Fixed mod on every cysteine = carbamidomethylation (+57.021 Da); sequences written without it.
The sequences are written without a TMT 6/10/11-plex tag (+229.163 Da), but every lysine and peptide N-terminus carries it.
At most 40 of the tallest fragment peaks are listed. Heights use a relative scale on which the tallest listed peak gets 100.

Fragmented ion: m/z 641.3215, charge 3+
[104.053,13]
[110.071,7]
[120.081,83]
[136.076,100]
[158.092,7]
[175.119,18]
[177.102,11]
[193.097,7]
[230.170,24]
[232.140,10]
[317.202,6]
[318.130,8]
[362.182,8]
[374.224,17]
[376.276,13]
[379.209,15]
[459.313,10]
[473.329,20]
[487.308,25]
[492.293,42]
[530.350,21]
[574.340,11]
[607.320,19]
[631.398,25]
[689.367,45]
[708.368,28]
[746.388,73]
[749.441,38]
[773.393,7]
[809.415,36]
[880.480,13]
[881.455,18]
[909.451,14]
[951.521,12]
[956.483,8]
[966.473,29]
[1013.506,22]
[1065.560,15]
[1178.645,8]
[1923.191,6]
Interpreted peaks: 120.081 is Imm-F, 136.076 is Imm-Y, 158.092 is y1-NH3, 175.119 is y1, 230.170 is tag ion, 232.140 is y2, 317.202 is b1, 318.130 is internal TTD, 362.182 is y3-NH3, 374.224 is b2, 379.209 is y3, 459.313 is a3, 487.308 is b3, 492.293 is y4, 574.340 is b4, 607.320 is y5, 689.367 is b5, 708.368 is y6, 746.388 is b6, 809.415 is y7, 881.455 is a7, 909.451 is b7, 956.483 is y8, 966.473 is b8, 1013.506 is y9
Proposed peptide: SGLSDGYGFTTDLFGR
Assignment confidence: 99%
Mods: only the fixed ones
Precursor error: +0.3 ppm
Backbone bonds with an ion: 15 of 15
Protein match: Heterogeneous nuclear ribonucleoprotein F (HNRNPF, P52597)
Position in protein: 247-262
Neutral mass: 1920.943 Da
Cleavage: one end was not made by the enzyme

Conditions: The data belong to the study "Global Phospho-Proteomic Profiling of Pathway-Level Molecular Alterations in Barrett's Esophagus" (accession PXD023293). Species of origin: Homo sapiens. Conditions of this sample: material: esophageal biopsy; multiplexed: Barrett's esophagus, paired adjacent normal and non-Barrett's control biopsies. Proteolysis: trypsin. For these measurements the instrument was Q Exactive HF-X. Peaks come from MaxQuant's processed lists, in which most multiply charged fragments are given as 1+.